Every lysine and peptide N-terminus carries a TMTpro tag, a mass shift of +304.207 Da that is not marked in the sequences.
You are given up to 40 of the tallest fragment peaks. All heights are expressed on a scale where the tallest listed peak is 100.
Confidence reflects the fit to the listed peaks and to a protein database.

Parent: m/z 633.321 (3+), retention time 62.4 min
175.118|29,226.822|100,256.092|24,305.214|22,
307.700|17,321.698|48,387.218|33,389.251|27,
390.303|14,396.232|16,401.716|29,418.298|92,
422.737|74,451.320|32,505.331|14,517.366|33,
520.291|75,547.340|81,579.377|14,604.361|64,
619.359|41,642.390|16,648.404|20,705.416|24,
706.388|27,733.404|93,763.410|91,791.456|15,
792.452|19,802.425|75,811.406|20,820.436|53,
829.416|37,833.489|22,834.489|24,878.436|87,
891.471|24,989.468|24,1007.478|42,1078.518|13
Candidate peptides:
* LEGESAEDGSVMTLR, probability 0.99
PTMs: only the fixed ones
Molecular formula: C72[13C]7H133N19[15N]2O30S
Share of listed intensity explained: 61%
Neutral mass: 1896.941 Da
Order taken from the database: T13-L14
Explained peaks: 175.118 is y(1); 389.251 is y(3); 520.291 is y(4); 619.359 is y(5); 706.388 is y(6); 763.410 is y(7); 878.436 is y(8); 1007.478 is y(9); 1078.518 is y(10); 418.298 is b(1); 547.340 is b(2); 604.361 is b(3); 733.404 is b(4); 820.436 is b(5); 891.471 is b(6); 989.468 is y(9)-H2O; 802.425 is b(5)-H2O; 390.303 is a(1); 305.214 is cleaved tag

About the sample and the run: The protease used was trypsin. Instrument of acquisition: Orbitrap Fusion Lumos.